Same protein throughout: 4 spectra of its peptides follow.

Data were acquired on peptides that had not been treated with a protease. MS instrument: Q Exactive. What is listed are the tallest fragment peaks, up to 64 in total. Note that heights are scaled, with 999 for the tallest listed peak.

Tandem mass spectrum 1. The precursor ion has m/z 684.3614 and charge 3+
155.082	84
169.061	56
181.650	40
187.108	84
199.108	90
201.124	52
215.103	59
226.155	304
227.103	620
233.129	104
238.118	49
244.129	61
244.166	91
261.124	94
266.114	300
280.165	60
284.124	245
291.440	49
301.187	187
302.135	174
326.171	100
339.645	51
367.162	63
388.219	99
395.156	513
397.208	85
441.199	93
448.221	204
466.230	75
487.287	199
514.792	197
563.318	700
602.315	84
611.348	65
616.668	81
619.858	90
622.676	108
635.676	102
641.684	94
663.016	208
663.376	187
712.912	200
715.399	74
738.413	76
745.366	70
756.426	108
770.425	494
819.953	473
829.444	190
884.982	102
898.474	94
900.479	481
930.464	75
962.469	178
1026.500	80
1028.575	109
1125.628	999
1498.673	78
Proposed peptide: EGPEVDVSLPKANIDVSGPK, probability 0.99
Explained peaks: [(1125.628, "y11"), (563.318, "y11 2+"), (227.103, "internal PE"), (395.156, "b4-H2O"), (770.425, "y15 2+"), (900.479, "y9"), (819.953, "y16 2+"), (226.155, "y2-H2O"), (266.114, "b3-H2O"), (284.124, "b3"), (712.912, "y14 2+"), (487.287, "y5"), (514.792, "y10 2+"), (829.444, "y8"), (301.187, "y3"), (663.376, "y13 2+"), (302.135, "internal DVS"), (1028.575, "y10"), (326.171, "internal PEV"), (388.219, "y4"), (441.199, "internal PEVD"), (244.166, "y2"), (199.108, "internal PE-CO"), (619.858, "y12 2+"), (155.082, "internal GP"), (187.108, "internal VS"), (602.315, "y6"), (715.399, "y7"), (611.348, "y12-NH3 2+"), (244.129, "internal VSG"), (215.103, "internal VD"), (169.061, "b2-H2O"), (201.124, "internal SL")]

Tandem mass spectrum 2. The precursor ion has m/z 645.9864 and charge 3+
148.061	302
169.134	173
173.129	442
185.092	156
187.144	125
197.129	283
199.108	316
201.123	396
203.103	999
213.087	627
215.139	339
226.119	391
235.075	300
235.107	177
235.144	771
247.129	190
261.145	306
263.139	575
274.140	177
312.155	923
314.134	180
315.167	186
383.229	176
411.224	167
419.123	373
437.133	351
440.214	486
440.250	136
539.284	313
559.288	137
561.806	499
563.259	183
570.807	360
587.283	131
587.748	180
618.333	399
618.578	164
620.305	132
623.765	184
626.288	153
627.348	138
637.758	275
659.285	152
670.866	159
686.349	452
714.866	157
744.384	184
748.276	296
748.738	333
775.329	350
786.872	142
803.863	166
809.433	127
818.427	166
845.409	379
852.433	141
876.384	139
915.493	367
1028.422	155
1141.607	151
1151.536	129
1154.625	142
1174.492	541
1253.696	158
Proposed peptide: VPDVQFKTPQISM[+15.9949]SDID, probability 0.99
Explained peaks: [(312.155, "b3"), (561.806, "b10-H2O 2+"), (440.214, "internal PDVQ"), (686.349, "b6"), (845.409, "b15 2+"), (915.493, "b8"), (570.807, "b10 2+"), (437.133, "internal SM[+15.9949]SD"), (539.284, "b5"), (197.129, "b2"), (247.129, "y2"), (744.384, "b13 2+"), (383.229, "a4"), (169.134, "a2"), (411.224, "b4"), (670.866, "b12 2+"), (1253.696, "b11"), (627.348, "b11 2+"), (440.250, "internal TPQI"), (587.283, "internal PDVQF")]

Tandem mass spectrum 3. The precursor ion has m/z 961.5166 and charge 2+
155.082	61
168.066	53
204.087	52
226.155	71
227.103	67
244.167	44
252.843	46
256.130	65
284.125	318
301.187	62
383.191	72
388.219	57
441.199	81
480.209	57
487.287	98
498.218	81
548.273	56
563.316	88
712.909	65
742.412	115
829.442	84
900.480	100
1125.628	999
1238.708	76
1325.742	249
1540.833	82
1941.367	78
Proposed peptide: GPEVDVSLPKANIDVSGPK, probability 0.99
Explained peaks: [(1125.628, "y11"), (284.125, "b3"), (1325.742, "y13"), (900.480, "y9"), (487.287, "y5"), (563.316, "y11 2+"), (829.442, "y8"), (441.199, "internal PEVD"), (498.218, "b5"), (1238.708, "y12"), (383.191, "b4"), (226.155, "y2-H2O"), (227.103, "internal PE"), (256.130, "a3"), (712.909, "y14 2+"), (301.187, "y3"), (155.082, "b2"), (480.209, "b5-H2O"), (388.219, "y4"), (244.167, "y2")]

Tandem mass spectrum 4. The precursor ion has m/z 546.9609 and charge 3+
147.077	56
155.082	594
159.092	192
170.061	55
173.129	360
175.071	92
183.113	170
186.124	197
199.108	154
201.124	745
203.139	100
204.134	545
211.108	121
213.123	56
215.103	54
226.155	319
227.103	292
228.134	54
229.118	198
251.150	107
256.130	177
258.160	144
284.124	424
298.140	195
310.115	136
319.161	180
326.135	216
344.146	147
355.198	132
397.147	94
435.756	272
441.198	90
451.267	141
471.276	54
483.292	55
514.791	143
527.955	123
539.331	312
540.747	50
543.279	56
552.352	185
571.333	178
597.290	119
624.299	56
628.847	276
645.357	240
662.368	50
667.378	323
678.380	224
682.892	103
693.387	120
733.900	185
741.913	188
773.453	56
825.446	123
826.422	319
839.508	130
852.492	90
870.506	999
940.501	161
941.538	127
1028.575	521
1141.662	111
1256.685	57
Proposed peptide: GPEVDISAPKVNIDGK, probability 0.99
Explained peaks: [(870.506, "y8"), (201.124, "internal IS"), (155.082, "b2"), (204.134, "y2"), (1028.575, "y10"), (284.124, "b3"), (173.129, "internal IS-CO"), (667.378, "internal PKVNID"), (226.155, "internal PK"), (227.103, "internal PE"), (628.847, "y12 2+"), (435.756, "y8 2+"), (645.357, "y6"), (678.380, "y13 2+"), (326.135, "internal EVD-H2O"), (229.118, "internal EV"), (186.124, "y2-H2O"), (552.352, "internal PKVNI"), (733.900, "y14-H2O 2+"), (319.161, "y3"), (571.333, "y11 2+"), (256.130, "a3"), (183.113, "internal IS-H2O"), (199.108, "internal PE-CO"), (344.146, "internal EVD"), (514.791, "y10 2+"), (941.538, "y9"), (527.955, "y15 3+"), (211.108, "internal EV-H2O"), (1141.662, "y11"), (852.492, "y8-H2O"), (441.198, "internal PEVD"), (1256.685, "y12"), (773.453, "y7"), (215.103, "internal VD"), (471.276, "y9 2+"), (228.134, "internal NI")]

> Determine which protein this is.
AHNAK nucleoprotein (Ahnak, E9Q616, Mus musculus).